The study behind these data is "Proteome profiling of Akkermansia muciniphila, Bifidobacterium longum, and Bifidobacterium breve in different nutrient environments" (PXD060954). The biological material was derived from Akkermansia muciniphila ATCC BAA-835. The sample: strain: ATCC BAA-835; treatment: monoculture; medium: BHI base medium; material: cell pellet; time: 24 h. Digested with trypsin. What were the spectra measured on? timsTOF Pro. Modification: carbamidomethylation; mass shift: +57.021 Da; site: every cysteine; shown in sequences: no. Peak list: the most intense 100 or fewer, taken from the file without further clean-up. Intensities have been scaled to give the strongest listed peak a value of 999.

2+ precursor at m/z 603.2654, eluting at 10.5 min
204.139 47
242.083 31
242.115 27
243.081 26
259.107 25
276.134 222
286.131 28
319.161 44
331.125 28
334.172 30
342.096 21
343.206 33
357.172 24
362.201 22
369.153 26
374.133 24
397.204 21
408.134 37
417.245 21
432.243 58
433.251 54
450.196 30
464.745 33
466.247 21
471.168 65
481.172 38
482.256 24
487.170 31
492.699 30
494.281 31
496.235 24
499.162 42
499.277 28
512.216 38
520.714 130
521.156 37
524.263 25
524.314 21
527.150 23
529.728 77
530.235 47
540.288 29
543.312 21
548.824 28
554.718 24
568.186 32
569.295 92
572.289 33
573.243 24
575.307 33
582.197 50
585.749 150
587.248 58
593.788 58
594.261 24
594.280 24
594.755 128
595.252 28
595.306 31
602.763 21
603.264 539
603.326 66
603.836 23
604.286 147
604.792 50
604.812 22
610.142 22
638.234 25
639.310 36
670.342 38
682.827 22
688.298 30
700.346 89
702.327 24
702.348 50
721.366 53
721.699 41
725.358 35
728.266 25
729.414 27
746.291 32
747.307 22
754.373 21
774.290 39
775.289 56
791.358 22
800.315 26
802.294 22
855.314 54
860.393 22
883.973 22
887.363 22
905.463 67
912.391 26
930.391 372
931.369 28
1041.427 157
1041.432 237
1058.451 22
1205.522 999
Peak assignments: 259.107 is b2-NH3; 276.134 is b2; 319.161 is y3; 374.133 is b3-NH3; 432.243 is y4; 492.699 is b8-H2O++; 499.162 is internal-N(deam)DMH; 520.714 is y9-H2O++; 529.728 is y9++; 530.235 is y9++ isotope; 569.295 is y5; 594.261 is p-H2O++; 594.755 is p-NH3++; 595.252 is p-NH3++ isotope; 603.264 is p++; 700.346 is y6; 746.291 is a6; 774.290 is b6; 887.363 is b7; 912.391 is y8-H2O; 930.391 is y8; 1041.427 is b9-H2O; 1041.432 is y9-NH3; 1058.451 is y9; 1205.522 is p
Proposed peptide: FQN(deam)DMHIDGK, firm
Modified residues: deamidation on N3 | Formula: C51H76N14O18S | Monoisotopic mass: 1204.5183 Da | Precursor mass error: -1.7 ppm | Cleavages seen: 6 of 9 | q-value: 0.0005 | Species: Akkermansia muciniphila | Measured neutral mass: 1204.516 Da | Order not fixed by the main ion series: N3-D4, D8-K10